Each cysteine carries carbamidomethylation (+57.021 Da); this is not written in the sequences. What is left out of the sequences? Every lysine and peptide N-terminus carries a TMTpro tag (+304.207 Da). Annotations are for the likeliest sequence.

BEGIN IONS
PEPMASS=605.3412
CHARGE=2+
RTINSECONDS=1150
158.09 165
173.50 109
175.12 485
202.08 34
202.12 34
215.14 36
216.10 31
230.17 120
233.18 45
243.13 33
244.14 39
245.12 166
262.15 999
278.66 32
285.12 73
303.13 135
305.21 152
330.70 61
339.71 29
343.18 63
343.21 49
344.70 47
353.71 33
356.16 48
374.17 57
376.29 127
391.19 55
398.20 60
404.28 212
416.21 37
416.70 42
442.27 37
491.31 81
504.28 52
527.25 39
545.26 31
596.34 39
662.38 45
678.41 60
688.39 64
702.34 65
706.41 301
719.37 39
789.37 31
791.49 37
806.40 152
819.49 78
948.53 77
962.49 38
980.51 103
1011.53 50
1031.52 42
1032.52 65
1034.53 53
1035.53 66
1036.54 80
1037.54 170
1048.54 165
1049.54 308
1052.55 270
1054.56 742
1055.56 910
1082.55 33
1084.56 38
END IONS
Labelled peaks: 158.09 y1-NH3; 175.12 y1; 202.08 internal-SN; 215.14 internal-TL; 216.10 internal-NT; 243.13 internal-LE; 244.14 y2-H2O; 245.12 y2-NH3; 262.15 y2; 285.12 internal-SNT-H2O; 303.13 internal-SNT; 305.21 tag ion; 374.17 y3-NH3; 376.29 a1; 391.19 y3; 404.28 b1; 416.21 internal-SNTL; 491.31 b2; 504.28 y4; 596.34 precursor-H2O++; 678.41 a4; 688.39 b4-H2O; 702.34 y6-NH3; 706.41 b4; 719.37 y6; 789.37 y7-NH3; 791.49 a5; 806.40 y7; 819.49 b5; 948.53 b6
Shortlist: {"VSNTLESR": "99%"}
Modifications: only the fixed ones; Chemical formula: C44[13C]7H89N13[15N]2O18; Mass error: -0.6 ppm; Bonds covered: 6 of 7; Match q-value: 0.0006; Order not shown by the fragments: N3-T4

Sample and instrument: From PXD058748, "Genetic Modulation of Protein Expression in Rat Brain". The biological source of the sample is Rattus norvegicus. The sample: material: whole brain. The protein sample was treated with trypsin for digestion. The instrument in this experiment was Orbitrap Fusion; ions were fragmented by HCD.